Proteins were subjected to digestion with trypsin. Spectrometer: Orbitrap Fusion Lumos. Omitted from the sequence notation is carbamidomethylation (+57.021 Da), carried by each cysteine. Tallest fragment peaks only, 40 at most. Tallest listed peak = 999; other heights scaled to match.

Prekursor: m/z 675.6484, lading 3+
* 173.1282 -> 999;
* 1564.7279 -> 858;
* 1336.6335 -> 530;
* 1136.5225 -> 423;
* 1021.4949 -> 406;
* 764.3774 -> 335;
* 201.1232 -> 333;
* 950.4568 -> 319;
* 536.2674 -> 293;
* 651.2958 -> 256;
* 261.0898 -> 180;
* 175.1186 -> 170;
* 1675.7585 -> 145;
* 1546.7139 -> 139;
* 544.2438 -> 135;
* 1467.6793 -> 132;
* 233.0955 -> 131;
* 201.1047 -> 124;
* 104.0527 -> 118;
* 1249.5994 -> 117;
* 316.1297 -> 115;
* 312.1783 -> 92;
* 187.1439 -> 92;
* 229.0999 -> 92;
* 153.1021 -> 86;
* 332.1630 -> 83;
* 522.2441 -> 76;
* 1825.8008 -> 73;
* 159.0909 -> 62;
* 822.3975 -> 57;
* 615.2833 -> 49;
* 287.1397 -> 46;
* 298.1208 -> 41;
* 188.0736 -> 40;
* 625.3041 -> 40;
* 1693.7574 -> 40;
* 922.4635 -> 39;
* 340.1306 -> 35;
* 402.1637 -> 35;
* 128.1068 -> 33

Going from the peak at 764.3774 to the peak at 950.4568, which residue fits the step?
Gap 186.0794: tryptophan (W), residue mass 186.0793.

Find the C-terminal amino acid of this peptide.
Arginine (R).

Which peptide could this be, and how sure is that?
- SIMEPMSLDAWLDSHHR, 99%

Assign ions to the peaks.
175.1186 (y1+), 312.1783 (y2+), 536.2674 (y4+), 651.2958 (y5+), 764.3774 (y6+), 950.4568 (y7+), 1021.4949 (y8+), 1136.5225 (y9+), 1249.5994 (y10+), 625.3041 (y10++), 1336.6335 (y11+), 1467.6793 (y12+), 1564.7279 (y13+), 1693.7574 (y14+), 201.1232 (b2+), 332.1630 (b3+), 1546.7139 (y13-H2O+), 1675.7585 (y14-H2O+), 173.1282 (a2+), 201.1047 (internal-PM-CO), 229.0999 (internal-PM), 233.0955 (internal-ME-CO), 261.0898 (internal-ME), 298.1208 (internal-PMS-H2O), 316.1297 (internal-PMS), 544.2438 (internal-PMSLD), 615.2833 (internal-PMSLDA), 104.0527 (Imm-M), 159.0909 (Imm-W)

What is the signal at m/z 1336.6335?
That peak, m/z 1336.6335, is y11+: the last 11 residues (SLDAWLDSHHR), charge 1+.

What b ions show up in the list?
b2 and b3.